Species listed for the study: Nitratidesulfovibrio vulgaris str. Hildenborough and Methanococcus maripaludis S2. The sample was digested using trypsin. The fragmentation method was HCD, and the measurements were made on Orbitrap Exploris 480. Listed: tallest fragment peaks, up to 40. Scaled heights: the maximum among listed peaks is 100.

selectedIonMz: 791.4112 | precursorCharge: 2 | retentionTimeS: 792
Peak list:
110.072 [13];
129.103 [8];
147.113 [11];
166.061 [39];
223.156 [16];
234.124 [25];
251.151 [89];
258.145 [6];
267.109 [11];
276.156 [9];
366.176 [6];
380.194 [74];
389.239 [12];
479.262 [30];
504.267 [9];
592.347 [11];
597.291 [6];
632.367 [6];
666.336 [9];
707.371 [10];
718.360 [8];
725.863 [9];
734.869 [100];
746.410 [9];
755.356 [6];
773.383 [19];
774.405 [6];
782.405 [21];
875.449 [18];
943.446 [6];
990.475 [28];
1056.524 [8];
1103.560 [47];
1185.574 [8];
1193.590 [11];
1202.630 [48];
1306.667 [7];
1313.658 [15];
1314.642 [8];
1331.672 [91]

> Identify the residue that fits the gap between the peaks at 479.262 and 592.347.
Observed difference: 113.085. Matching residue: leucine or isoleucine (L/I). Residue mass: 113.084.

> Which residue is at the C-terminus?
That is lysine (K).

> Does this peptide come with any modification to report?
No.

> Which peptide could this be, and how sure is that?
1. IHEVLDENKDLEK (prob. 99%)

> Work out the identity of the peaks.
110.072 (Imm-H) | 129.103 (y1-H2O+) | 147.113 (y1+) | 223.156 (a2+) | 251.151 (b2+) | 258.145 (y2-H2O+) | 267.109 (int. HE) | 276.156 (y2+) | 366.176 (int. HEV) | 380.194 (b3+) | 389.239 (y3+) | 479.262 (b4+) | 504.267 (y4+) | 592.347 (b5+) | 597.291 (b10++) | 632.367 (y5+) | 666.336 (y11++) | 707.371 (b6+) | 718.360 (b12++) | 725.863 (y12-H2O++) | 734.869 (y12++) | 746.410 (y6+) | 782.405 (prec-H2O++) | 875.449 (y7+) | 990.475 (y8+) | 1103.560 (y9+) | 1193.590 (b10+) | 1202.630 (y10+) | 1306.667 (b11+) | 1313.658 (y11-H2O+) | 1314.642 (y11-NH3+) | 1331.672 (y11+)

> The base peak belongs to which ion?
The ion at m/z 734.869 is y12++, corresponding to the last 12 residues (HEVLDENKDLEK), charge 2+.

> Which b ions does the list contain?
b2, b3, b4, b5, b6, b10, b11 and b12.

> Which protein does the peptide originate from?
Glutamate synthase large subunit archaeal subunit 3 (MMP0082, Q6M136, Methanococcus maripaludis), residues 27 to 39.